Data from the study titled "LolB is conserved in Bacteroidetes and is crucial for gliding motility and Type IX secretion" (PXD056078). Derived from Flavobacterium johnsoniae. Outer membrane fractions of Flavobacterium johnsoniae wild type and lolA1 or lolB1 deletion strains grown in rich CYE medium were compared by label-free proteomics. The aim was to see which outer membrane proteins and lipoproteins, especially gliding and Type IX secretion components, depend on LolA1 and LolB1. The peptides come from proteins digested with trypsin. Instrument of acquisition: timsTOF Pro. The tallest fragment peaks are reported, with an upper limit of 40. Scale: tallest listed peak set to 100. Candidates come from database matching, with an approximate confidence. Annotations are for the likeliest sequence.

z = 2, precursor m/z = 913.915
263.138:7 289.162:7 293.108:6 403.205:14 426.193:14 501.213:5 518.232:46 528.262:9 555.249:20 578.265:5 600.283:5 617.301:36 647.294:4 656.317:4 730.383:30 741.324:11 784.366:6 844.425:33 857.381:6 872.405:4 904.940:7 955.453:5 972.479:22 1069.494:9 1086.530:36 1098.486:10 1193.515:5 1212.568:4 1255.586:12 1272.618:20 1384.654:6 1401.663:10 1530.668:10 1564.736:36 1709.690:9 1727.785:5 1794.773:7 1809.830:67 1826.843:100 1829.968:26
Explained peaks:
289.162  y2
403.205  y3
518.232  y4
617.301  y5
730.383  y6
844.425  y7
972.479  y8
1086.530  y9
1272.618  y10
1401.663  y11
1564.736  y12
1727.785  y13
263.138  b2
555.249  b4
741.324  b5
501.213  y4-NH3
600.283  y5-NH3
955.453  y8-NH3
1069.494  y9-NH3
1255.586  y10-NH3
1193.515  b9-NH3
1826.843  prec
Matches:
#1 VYYEWNQNLVDNNR	90%
Modified residues: none | Calculated mass: 1825.8384 Da | Order not shown by the fragments: N13-R14